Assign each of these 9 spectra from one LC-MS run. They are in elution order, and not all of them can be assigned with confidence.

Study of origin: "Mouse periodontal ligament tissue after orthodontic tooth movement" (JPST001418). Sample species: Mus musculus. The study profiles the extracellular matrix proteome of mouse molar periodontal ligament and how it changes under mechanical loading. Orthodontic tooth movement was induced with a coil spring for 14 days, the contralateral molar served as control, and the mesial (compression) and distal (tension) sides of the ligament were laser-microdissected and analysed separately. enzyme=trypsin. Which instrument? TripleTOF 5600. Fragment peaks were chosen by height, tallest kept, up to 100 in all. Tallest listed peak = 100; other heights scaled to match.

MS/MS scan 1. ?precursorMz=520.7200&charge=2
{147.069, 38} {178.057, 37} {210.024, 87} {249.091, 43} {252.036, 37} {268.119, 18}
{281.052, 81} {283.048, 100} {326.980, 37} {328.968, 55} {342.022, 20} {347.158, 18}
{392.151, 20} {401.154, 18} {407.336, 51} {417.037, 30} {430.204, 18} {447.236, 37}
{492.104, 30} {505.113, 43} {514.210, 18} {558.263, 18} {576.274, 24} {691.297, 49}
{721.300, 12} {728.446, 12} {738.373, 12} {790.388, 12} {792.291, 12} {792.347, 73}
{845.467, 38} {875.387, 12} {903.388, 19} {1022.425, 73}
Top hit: M(+15.99)TTDEGTGGR
Est. probability: 0.90
Competing matches: n/a
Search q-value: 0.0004
Order taken from the database: M1-T2, G6-R10
Assignments:
249.091	b2
430.204	y5-NH3
447.236	y5
558.263	y6-H2O
576.274	y6
691.297	y7
792.347	y8
875.387	y9-H2O

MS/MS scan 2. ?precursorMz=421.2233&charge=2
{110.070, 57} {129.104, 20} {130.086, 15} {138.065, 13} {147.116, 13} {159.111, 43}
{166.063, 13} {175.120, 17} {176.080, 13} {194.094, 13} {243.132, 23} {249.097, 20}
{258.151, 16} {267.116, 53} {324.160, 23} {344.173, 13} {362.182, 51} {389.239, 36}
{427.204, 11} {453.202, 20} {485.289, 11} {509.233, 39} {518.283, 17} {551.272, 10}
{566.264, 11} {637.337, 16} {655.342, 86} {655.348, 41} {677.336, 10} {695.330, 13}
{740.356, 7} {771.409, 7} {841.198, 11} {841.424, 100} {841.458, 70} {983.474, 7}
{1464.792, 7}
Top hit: SVHELEK
Est. probability: 0.95
Competing matches: n/a
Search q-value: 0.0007
Order taken from the database: S1-V2, L5-E6
Assignments:
110.070	immonium H
130.086	y1-NH3
147.116	y1
159.111	a2
324.160	b3
389.239	y3
453.202	b4
509.233	internal HELE
518.283	y4
637.337	y5-H2O
655.342	y5
677.336	b6-H2O
695.330	b6

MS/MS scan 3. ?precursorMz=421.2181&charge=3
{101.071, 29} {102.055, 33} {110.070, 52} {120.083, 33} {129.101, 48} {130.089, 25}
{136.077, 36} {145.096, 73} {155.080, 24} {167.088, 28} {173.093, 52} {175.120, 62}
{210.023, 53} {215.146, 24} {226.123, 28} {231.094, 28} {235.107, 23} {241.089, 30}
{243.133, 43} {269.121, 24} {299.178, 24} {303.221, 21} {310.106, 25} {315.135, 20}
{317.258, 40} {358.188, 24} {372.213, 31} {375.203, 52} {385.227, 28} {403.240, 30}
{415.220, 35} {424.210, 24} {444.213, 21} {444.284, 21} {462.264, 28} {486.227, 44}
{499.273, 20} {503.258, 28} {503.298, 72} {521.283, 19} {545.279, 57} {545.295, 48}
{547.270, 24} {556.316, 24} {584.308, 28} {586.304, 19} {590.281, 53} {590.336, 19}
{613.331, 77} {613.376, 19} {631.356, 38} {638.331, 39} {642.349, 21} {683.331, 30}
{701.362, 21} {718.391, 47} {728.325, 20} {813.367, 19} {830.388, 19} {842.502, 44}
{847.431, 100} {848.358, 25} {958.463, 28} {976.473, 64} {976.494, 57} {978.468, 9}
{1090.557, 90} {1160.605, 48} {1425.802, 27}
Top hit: TAIEESQAERK
Est. probability: 0.99
Competing matches: n/a
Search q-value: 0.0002
Order taken from the database: R10-K11
Assignments:
101.071	immonium Q
102.055	immonium E
130.089	y1-NH3
145.096	a2
155.080	b2-H2O
173.093	b2
303.221	y2
415.220	b4
424.210	y7^2
503.298	y4
545.279	y9^2
613.331	y5-H2O
631.356	y5
701.362	y6-NH3
718.391	y6
813.367	b8-NH3
830.388	b8
847.431	y7
958.463	y8-H2O
976.473	y8
1160.605	y10

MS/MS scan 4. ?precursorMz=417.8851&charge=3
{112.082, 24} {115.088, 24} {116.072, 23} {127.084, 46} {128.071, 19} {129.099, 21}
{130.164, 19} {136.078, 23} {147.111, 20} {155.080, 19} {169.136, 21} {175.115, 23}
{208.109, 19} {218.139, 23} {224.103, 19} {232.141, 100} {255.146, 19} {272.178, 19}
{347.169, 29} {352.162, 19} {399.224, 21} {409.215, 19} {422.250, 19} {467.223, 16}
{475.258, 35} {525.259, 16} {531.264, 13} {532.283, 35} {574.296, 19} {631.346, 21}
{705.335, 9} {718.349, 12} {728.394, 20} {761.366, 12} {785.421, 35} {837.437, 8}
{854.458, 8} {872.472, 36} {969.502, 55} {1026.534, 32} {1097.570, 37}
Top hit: GPAGPSGPVGKDGR
Est. probability: 0.99
Competing matches: n/a
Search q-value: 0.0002
Order taken from the database: G1-P2
Assignments:
127.084	a2
155.080	b2
175.115	y1
208.109	b3-H2O
232.141	y2
347.169	y3
467.223	b6
475.258	y4
532.283	y5
631.346	y6
728.394	y7
785.421	y8
854.458	y9-H2O
872.472	y9
969.502	y10
1026.534	y11
1097.570	y12

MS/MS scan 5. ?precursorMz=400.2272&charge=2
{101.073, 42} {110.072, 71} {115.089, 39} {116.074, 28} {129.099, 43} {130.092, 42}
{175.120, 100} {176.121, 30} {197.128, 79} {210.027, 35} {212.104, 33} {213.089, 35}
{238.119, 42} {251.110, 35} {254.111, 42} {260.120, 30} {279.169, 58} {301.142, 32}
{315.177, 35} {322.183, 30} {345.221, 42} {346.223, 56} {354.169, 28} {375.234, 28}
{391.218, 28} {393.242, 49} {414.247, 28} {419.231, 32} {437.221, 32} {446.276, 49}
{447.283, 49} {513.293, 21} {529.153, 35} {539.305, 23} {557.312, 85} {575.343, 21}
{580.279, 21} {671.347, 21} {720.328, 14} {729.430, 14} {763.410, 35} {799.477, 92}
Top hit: unidentified

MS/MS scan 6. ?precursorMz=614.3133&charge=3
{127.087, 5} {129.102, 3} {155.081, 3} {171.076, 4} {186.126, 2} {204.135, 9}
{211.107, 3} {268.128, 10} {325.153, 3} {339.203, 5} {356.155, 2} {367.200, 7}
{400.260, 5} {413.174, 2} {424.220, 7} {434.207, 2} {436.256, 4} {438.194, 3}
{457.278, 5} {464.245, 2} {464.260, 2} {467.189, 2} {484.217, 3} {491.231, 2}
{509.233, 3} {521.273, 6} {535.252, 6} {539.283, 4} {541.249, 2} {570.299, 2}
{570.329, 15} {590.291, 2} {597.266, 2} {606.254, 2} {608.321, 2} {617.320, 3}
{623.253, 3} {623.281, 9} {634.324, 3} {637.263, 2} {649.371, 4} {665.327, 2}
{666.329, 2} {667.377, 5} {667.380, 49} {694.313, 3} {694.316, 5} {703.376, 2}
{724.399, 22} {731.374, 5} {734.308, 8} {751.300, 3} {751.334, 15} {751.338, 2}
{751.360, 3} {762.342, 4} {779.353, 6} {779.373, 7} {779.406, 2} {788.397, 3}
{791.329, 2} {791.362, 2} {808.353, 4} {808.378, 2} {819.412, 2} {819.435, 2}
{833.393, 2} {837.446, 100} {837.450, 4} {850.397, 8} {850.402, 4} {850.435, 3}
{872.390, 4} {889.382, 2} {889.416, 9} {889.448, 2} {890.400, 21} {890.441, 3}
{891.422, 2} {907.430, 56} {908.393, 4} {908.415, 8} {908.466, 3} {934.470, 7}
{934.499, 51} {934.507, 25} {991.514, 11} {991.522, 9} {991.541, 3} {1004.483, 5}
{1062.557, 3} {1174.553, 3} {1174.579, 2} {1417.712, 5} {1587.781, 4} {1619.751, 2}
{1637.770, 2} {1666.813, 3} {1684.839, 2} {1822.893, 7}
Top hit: no peptide assigned

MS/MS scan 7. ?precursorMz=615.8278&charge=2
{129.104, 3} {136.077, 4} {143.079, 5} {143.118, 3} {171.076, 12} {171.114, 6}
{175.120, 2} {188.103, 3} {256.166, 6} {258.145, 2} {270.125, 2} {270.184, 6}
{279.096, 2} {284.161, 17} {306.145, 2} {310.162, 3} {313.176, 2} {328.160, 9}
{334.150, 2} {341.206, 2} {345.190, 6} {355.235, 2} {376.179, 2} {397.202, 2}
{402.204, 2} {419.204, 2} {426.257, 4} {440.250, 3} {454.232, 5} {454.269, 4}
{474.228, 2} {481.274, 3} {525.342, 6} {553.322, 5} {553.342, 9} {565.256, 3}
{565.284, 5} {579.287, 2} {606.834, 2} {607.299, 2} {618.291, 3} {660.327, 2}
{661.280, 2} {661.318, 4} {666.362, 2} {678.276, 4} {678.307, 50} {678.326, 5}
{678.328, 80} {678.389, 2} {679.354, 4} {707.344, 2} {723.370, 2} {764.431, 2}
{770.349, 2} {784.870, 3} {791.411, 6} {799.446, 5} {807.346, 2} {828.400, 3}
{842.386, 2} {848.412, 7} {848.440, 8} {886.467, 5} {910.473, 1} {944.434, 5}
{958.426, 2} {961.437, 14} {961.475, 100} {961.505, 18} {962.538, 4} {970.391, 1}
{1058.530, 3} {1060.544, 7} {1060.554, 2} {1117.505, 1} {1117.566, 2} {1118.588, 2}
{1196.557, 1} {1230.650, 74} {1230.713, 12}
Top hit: none found

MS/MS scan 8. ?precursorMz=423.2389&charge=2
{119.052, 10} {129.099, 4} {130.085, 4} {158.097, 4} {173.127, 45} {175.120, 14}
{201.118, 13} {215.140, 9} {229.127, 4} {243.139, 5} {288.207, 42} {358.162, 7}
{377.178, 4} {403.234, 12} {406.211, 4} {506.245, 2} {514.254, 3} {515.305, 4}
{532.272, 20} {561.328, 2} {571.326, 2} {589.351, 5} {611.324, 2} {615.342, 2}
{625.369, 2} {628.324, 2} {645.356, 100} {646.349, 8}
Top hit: SILEDLR
Est. probability: 0.95
Competing matches: n/a
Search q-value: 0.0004
Order taken from the database: S1-I2
Assignments:
173.127	a2
175.120	y1
288.207	y2
358.162	internal LED
403.234	y3
514.254	y4-H2O
532.272	y4
628.324	y5-NH3
645.356	y5

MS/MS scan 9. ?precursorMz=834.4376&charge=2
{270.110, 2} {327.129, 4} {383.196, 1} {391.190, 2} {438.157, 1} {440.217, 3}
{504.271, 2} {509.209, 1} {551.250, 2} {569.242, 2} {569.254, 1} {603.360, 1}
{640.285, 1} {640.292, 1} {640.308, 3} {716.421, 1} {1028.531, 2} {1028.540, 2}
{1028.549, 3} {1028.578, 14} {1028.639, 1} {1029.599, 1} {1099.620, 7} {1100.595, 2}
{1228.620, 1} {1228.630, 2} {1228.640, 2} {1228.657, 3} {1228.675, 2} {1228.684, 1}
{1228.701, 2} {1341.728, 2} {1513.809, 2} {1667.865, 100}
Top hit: GPGDLEAPTNLVISER
Est. probability: 0.99
Competing matches: n/a
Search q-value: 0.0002
Order taken from the database: G1-P2, G3-D4, P8-N10, L11-V12, S14-R16
Assignments:
270.110	internal PGD
327.129	b4
391.190	y3
440.217	b5
504.271	y4
551.250	b6-H2O
569.254	b6
640.292	b7
716.421	y6
1028.578	y9
1099.620	y10
1228.657	y11
1341.728	y12
1513.809	y14
1667.865	precursor